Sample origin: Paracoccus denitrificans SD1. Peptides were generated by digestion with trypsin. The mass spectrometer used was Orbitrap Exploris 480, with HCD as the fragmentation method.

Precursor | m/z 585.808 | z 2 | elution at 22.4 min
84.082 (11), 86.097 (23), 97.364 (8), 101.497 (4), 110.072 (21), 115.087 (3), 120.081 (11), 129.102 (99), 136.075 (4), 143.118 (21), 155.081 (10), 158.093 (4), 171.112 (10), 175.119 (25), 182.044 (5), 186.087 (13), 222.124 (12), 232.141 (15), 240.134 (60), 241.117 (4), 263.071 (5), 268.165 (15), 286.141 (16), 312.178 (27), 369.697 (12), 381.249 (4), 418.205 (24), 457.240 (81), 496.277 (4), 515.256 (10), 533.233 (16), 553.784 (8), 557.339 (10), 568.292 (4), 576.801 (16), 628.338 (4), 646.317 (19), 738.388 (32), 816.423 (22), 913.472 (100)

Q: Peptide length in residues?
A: A total of 11 residues.

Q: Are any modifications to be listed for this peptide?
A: No, none to report.

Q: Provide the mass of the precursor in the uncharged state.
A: Subtract 1.00728 from the m/z and multiply the result by 2: 1169.601 Da.

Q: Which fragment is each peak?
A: 84.082: imm. K-NH3; 86.097: imm. L/I; 143.118: int. GL-CO; 155.081: int. PG; 158.093: y1-NH3; 171.112: int. GL; 175.119: y1; 232.141: y2; 240.134: b2-H2O; 241.117: b2-NH3; 268.165: int. PGL; 286.141: int. LDG; 381.249: int. PGLL; 418.205: y4; 457.240: y9^2; 496.277: int. PGLLD; 533.233: y5; 576.801: p-H2O^2; 646.317: y6; 816.423: y8; 913.472: y9

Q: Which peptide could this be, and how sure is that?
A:
#1 EKPGLLDGEGR, 99%

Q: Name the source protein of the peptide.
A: 5-carboxymethyl-2-hydroxymuconate delta-isomerase (Pden_2753, A1B5P3), residues 12 to 22.

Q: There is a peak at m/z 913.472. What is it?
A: At m/z 913.472: y9, corresponding to the last 9 residues (PGLLDGEGR), charge 1+.